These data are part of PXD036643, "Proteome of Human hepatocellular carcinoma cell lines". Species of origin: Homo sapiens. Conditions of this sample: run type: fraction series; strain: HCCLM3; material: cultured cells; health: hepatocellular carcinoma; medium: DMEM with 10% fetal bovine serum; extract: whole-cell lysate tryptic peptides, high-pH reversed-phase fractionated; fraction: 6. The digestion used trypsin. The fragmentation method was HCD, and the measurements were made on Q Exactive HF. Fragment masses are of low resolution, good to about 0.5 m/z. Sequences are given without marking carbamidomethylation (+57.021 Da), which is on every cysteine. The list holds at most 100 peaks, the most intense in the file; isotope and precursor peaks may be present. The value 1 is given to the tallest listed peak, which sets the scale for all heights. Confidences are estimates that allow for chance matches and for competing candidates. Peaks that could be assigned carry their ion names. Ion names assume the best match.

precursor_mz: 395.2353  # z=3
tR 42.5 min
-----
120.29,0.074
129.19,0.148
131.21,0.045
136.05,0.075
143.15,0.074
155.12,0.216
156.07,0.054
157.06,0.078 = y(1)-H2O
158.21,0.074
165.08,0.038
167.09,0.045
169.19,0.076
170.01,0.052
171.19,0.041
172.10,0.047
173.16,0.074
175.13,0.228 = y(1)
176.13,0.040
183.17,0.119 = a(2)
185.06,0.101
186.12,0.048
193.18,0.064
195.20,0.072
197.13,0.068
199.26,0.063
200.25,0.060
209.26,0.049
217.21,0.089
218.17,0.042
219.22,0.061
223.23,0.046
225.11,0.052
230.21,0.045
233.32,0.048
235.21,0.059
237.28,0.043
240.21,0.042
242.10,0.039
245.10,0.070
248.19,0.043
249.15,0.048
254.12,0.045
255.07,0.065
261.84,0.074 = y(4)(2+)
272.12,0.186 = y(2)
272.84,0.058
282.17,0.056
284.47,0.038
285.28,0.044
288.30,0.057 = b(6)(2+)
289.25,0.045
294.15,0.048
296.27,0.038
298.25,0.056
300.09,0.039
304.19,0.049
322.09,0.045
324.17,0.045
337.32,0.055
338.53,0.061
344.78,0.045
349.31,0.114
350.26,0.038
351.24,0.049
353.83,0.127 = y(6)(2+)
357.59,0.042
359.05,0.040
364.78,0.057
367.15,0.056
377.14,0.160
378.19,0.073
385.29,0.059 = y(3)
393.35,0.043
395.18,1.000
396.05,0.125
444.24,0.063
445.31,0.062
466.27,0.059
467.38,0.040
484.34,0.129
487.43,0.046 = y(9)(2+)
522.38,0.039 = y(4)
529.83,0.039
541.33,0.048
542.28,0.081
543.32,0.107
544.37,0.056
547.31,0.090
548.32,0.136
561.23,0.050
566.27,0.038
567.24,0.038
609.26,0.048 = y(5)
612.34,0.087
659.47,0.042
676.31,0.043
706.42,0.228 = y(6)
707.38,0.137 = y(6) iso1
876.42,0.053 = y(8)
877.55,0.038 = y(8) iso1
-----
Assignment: LPPGLPSHLPR
Chance of being right: 99%
Modified residues: none | Matched intensity: 19% | From protein: Unconventional myosin-IXb (MYO9B, Q13459) | Position in protein: 2072-2082 | Measured neutral mass: 1182.684 Da | Order not shown by the fragments: L1-P2, G4-L5